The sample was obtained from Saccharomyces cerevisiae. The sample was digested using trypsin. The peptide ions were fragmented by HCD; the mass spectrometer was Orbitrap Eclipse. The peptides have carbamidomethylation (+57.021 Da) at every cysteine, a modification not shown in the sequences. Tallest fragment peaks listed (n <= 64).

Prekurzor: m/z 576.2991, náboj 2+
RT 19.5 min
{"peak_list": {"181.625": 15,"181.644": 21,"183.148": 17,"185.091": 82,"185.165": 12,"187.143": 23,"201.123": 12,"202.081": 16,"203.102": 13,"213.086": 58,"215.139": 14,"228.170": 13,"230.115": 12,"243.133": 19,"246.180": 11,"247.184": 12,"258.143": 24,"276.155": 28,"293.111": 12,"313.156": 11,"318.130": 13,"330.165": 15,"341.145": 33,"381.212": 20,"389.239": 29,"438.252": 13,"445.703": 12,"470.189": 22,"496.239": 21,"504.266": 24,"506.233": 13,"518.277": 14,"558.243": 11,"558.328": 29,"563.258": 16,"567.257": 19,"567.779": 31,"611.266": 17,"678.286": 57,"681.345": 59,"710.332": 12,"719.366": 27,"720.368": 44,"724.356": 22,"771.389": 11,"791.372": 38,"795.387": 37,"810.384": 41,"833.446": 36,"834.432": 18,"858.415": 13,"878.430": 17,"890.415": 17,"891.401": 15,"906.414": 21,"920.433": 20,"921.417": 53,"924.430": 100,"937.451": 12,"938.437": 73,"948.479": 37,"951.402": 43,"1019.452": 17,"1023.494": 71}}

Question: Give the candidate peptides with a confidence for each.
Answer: KVEALDDSFK
Assignment confidence: 99%
Not ruled out: none

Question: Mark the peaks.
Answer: 228.170 is b(2) | 381.212 is y(3) | 496.239 is y(4) | 567.779 is precursor-NH3²⁺ | 611.266 is y(5) | 724.356 is y(6) | 771.389 is b(7) | 795.387 is y(7) | 858.415 is b(8) | 906.414 is y(8)-H2O | 924.430 is y(8) | 1023.494 is y(9)

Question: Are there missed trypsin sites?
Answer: 1: after K1.

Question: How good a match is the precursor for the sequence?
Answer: The mass error is -2.9 ppm, as the calculated m/z is 576.3008.

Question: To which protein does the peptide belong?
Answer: THO complex subunit HPR1 (HPR1, P17629), residues 612 to 621.